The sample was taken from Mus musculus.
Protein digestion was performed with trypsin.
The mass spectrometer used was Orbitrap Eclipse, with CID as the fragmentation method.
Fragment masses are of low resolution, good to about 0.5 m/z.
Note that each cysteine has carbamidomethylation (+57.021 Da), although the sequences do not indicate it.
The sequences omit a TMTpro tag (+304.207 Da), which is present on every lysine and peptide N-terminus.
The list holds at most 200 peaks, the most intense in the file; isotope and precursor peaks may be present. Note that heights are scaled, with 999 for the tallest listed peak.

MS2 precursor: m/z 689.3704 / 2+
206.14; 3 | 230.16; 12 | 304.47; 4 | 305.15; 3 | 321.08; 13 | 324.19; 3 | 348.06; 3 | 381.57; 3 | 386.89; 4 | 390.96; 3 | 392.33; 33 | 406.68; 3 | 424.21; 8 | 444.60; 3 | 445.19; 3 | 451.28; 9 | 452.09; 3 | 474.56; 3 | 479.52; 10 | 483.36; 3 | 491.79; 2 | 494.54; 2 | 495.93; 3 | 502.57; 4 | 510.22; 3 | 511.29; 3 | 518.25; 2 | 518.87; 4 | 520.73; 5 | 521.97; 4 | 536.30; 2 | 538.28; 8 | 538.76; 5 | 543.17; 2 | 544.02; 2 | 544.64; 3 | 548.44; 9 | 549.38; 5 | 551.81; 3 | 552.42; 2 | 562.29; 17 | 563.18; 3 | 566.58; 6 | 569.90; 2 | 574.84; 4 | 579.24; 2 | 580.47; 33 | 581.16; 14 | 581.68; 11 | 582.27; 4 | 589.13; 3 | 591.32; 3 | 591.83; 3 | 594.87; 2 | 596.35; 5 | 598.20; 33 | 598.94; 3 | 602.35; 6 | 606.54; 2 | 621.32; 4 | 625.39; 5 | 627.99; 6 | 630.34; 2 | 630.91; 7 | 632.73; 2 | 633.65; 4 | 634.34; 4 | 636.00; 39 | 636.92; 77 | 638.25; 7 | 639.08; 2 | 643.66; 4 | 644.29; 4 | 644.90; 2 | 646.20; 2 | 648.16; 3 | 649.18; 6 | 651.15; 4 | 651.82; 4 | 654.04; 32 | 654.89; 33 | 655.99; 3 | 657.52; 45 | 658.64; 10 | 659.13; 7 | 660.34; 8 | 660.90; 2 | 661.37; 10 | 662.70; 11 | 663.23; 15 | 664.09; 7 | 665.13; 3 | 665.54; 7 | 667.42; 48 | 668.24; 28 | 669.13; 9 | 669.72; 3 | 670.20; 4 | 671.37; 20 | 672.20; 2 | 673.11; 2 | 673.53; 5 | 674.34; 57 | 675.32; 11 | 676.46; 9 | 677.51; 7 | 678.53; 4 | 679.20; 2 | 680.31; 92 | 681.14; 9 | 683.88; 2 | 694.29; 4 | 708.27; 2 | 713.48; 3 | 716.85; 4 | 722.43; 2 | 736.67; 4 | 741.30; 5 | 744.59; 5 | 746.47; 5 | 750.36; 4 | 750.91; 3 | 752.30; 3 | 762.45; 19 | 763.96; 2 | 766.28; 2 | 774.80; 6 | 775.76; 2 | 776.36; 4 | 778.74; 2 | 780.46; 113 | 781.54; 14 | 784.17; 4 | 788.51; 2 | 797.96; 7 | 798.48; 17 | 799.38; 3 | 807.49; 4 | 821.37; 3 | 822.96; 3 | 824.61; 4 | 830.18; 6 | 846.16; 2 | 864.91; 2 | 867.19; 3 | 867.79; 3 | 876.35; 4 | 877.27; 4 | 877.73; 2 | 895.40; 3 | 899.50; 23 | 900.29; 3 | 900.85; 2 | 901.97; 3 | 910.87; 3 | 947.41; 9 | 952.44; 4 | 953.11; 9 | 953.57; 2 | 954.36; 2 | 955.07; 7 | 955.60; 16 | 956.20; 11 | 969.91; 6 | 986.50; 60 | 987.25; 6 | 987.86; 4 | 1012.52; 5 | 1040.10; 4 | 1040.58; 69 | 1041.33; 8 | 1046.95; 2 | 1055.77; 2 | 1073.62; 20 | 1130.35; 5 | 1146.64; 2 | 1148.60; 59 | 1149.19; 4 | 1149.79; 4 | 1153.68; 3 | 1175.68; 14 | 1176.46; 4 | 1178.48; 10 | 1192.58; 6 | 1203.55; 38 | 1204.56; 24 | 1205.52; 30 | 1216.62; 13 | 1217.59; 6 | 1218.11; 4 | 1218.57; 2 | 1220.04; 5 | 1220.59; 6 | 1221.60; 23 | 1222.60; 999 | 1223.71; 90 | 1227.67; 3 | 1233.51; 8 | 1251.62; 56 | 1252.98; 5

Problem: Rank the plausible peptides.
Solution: SSTISPYYR, probability 99%

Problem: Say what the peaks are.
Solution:
  392.33 b1
  580.47 b3
  598.20 y4
  667.42 y5-H2O
  680.31 parent-H2O++
  780.46 b5
  781.54 b5 iso1
  899.50 y7
  986.50 y8
  1040.58 b7
  1203.55 b8
  1204.56 b8 iso1